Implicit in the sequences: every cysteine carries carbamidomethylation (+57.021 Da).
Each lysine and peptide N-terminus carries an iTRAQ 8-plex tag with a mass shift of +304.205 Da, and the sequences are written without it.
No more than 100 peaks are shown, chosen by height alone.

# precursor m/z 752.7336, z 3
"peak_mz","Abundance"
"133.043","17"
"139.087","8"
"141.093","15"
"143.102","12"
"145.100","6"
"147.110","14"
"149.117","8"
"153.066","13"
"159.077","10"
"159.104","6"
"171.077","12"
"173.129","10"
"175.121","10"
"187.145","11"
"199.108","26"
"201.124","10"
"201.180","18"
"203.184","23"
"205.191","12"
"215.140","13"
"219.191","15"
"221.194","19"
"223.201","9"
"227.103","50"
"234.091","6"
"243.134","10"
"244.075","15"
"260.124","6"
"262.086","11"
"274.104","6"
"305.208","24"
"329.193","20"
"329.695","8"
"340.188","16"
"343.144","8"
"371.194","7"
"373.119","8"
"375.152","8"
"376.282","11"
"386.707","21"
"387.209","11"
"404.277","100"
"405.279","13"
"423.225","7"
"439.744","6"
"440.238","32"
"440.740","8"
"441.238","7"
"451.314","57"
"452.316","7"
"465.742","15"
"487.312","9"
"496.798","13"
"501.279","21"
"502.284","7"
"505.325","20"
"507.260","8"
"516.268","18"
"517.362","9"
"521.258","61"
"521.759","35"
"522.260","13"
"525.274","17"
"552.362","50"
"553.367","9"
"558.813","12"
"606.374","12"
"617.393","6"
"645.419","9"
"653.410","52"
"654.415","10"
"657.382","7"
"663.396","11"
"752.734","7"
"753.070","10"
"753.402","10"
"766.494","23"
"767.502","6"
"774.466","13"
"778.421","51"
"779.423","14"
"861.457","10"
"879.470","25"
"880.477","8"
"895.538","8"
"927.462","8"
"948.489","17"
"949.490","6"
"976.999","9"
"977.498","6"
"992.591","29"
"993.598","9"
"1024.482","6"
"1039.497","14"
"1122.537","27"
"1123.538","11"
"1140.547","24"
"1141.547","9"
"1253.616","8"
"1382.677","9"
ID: VLQELVNDGPDDRPAGTR
Assignment confidence: 99%
Alternatives: nothing close
Formula: C88[13C]7H158N29[15N]O33
Intensity explained: 26%
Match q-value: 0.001
Neutral mass: 2255.179 Da
Assigned peaks:
175.121 → y1 +R
501.279 → y5
657.382 → y6 +R
329.193 → y6++
386.707 → y7++ +D
521.258 → y10++ +GPD
404.277 → b1 +V
517.362 → b2 +L
645.419 → b3 +Q
774.466 → b4 +E
1024.482 → y10-NH3
376.282 → a1
752.734 → p+++
371.194 → int(LQE)
329.695 → y6++ isotope
387.209 → y7++ isotope
405.279 → b1 isotope
502.284 → y5 isotope
521.759 → y10++ isotope
522.260 → y10++ 2nd isotope
753.070 → p+++ isotope
753.402 → p+++ 2nd isotope

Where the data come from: Species: Sus scrofa domesticus. Experimental condition: run type: fraction series; strain: Duroc x Landrace x Large White crossbred; material: longissimus dorsi skeletal muscle; multiplexed diets: control (1.31% lysine), lysine deficiency (0.83% lysine), lysine rescue, pooled reference; fraction: 12. Proteolysis: trypsin. Instrument used: Orbitrap Fusion. Fragmentation used: HCD.